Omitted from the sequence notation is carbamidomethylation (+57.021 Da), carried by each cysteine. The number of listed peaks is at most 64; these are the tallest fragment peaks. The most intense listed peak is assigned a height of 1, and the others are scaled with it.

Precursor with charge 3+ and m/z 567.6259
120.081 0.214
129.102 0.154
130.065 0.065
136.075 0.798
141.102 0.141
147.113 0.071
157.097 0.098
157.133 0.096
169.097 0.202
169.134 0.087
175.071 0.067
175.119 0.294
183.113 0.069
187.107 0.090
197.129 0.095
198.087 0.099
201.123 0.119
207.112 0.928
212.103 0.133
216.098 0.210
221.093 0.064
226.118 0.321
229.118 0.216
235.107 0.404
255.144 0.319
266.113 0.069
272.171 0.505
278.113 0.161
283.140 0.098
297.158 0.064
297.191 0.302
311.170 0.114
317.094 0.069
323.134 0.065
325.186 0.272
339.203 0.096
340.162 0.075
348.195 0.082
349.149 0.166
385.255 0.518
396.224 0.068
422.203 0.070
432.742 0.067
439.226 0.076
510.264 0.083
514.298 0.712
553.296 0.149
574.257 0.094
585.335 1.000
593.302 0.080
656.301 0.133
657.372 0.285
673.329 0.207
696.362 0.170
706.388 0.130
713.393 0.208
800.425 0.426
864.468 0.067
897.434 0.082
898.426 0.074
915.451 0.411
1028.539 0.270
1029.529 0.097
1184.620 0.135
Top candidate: AYNPAGVLDSQAELPR
Probability correct: 0.50
Lower-ranked matches: AYNPAGVIDSQAELPR, 0.50
These differ only by I and L, which have the same mass.
Identified fragments (top candidate):
ion	m/z
GV-CO internal	129.102
imm. Y	136.075
PA-CO internal	141.102
GV internal	157.097
PA internal	169.097
y1	175.119
SQ-H2O internal	198.087
LD-CO internal	201.123
a2	207.112
NP internal	212.103
SQ internal	216.098
PAG internal	226.118
LD internal	229.118
b2	235.107
y2-NH3	255.144
y2	272.171
YN internal	278.113
NPA internal	283.140
PAGV internal	325.186
NPAG internal	340.162
y6-H2O++	348.195
b3	349.149
y3	385.255
y4	514.298
PAGVLD internal	553.296
b6	574.257
y5	585.335
b7-NH3	656.301
b7	673.329
y6-NH3	696.362
y6	713.393
y7	800.425
y8-H2O	897.434
y8-NH3	898.426
y8	915.451
y9	1028.539
y11	1184.620

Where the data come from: The enzyme used for digestion was trypsin. These are HCD spectra acquired on Q Exactive.